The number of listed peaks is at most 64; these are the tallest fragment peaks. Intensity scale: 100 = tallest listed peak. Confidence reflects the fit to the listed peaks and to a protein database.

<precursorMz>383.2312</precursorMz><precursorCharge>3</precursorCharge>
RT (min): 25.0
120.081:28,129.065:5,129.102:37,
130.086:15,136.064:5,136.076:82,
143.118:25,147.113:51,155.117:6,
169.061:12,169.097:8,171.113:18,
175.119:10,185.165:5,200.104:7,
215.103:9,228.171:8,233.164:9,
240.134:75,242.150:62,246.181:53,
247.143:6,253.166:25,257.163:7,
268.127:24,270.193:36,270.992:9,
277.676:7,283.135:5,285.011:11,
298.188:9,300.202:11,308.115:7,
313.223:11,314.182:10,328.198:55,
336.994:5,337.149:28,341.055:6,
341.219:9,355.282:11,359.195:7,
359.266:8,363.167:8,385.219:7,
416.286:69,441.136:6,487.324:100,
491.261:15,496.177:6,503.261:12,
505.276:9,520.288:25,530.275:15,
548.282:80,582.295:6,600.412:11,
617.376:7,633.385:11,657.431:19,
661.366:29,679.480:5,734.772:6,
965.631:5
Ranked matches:
1. KGAAYGLAGLVK	high
Molecular formula: C53H90N14O14
Theoretical neutral mass: 1146.6761 Da
Matched intensity: 72%
Backbone bonds with an ion: 9 of 11
Species: Homo sapiens
Observed mass: 1146.672 Da
Annotated peaks: y1 +K at 147.11; y2 +V at 246.18; y3 +L at 359.27; y4 +G at 416.29; y5 +A at 487.32; y6 +L at 600.41; y7 +G at 657.43; b3 +KGA at 257.16; b4 +A at 328.20; b5 +Y at 491.26; b6 +G at 548.28; b7 +L at 661.37; y1-H2O at 129.10; y1-NH3 at 130.09; y2-H2O at 228.17; b2-NH3 at 169.10; b3-NH3 at 240.13; b3-H2O++ at 120.08; b6-H2O at 530.28; a4 at 300.20; a6 at 520.29; int. GA at 129.07; int. GL-CO at 143.12; int. GL at 171.11; int. GAA at 200.10; int. GLA at 242.15; int. AGLV at 341.22; int. GAAY at 363.17; imm. Y at 136.08

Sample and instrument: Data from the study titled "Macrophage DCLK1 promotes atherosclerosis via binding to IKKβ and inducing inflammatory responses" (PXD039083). Sample from Homo sapiens. Sample details: strain: HEK293T; material: cell lysate immunoprecipitate; genotype: Flag-DCLK1 overexpression; extract: co-immunoprecipitation. Proteolysis: trypsin. The peptide ions were fragmented by HCD; the mass spectrometer was Q Exactive Plus.